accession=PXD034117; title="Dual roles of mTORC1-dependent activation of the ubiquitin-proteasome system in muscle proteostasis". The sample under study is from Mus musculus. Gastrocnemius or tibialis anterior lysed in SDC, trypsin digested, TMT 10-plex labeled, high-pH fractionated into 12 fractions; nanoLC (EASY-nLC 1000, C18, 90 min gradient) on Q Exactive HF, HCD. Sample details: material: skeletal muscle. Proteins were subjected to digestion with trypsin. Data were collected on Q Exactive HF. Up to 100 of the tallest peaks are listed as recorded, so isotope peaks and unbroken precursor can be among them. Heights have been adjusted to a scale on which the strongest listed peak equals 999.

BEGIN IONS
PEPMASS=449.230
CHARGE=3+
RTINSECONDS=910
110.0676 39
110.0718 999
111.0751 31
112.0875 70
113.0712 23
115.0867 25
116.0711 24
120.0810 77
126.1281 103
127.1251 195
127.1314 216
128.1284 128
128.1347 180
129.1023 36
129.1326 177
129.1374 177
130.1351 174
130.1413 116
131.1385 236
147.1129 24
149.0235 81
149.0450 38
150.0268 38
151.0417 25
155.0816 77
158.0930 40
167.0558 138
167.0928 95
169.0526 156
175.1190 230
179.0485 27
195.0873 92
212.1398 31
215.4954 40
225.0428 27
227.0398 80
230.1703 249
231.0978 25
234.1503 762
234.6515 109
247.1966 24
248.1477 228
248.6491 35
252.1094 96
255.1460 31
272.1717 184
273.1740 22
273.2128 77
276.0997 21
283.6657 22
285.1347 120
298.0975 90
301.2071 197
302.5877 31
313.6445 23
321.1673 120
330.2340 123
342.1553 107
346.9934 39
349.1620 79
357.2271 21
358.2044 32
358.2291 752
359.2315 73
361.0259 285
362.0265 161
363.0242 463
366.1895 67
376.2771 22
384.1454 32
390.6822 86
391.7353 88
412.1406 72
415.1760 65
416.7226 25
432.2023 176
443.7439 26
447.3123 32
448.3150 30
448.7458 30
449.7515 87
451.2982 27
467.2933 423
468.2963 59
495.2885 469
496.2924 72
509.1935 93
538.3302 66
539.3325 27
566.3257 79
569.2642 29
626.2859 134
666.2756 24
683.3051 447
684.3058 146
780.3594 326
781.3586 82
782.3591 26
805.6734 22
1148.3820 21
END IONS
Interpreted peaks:
| m/z | ion |
|---|---|
| 110.0718 | imm. H |
| 358.2291 | b2 |
| 495.2885 | b3 |
| 683.3051 | y6 |
| 467.2933 | a3 |
| 780.3594 | y7 |
| 230.1703 | cleaved tag |
| 131.1385 | reporter ion |
| 175.1190 | y1 |
| 248.1477 | b3++ |
| 127.1314 | reporter ion |
| 301.2071 | b1 |
| 127.1251 | reporter ion |
| 272.1717 | y2 |
| 128.1347 | reporter ion |
| 129.1374 | reporter ion |
| 129.1326 | reporter ion |
| 432.2023 | y3 |
| 130.1351 | reporter ion |
| 684.3058 | y6 M+1 |
| 626.2859 | y5 |
| 128.1284 | reporter ion |
| 330.2340 | a2 |
| 285.1347 | y4++ |
| 130.1413 | reporter ion |
| 342.1553 | y6++ |
| 126.1281 | reporter ion |
| 252.1094 | int. GGH |
| 167.0928 | int. GH-CO |
| 509.1935 | int. PGGHC(+57.02) |
| 195.0873 | int. GH |
| 298.0975 | int. HC(+57.02) |
| 390.6822 | y7++ |
| 781.3586 | y7 M+1 |
| 566.3257 | b4 |
| 349.1620 | y10+++ |
| 155.0816 | int. PG |
| 273.2128 | a1 |
| 359.2315 | b2 M+1 |
| 496.2924 | b3 M+1 |
| 412.1406 | int. GGHC(+57.02) |
| 112.0875 | imm. R-NH3 |
| 538.3302 | a4 |
| 415.1760 | y3-NH3 |
| 468.2963 | a3 M+1 |
| 158.0930 | y1-NH3 |
| 248.6491 | b3++ M+1 |
| 255.1460 | y2-NH3 |
| 111.0751 | imm. H M+1 |
| 569.2642 | y4 |
| 539.3325 | a4 M+1 |
| 782.3591 | y7 M+2 |
| 666.2756 | y6-NH3 |
| 313.6445 | y5++ |
| 273.1740 | y2 M+1 |
| 283.6657 | b4++ |
Candidate: (+229.16)-AGHAPGGHC(+57.02)PR (99%)
Matched intensity: 71% | Cleavages seen: 10 of 10 | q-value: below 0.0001 | From protein: Selenocysteine-specific elongation factor (Eefsec, Q9JHW4) | Organism: Mus musculus | Neutral mass: 1344.668 Da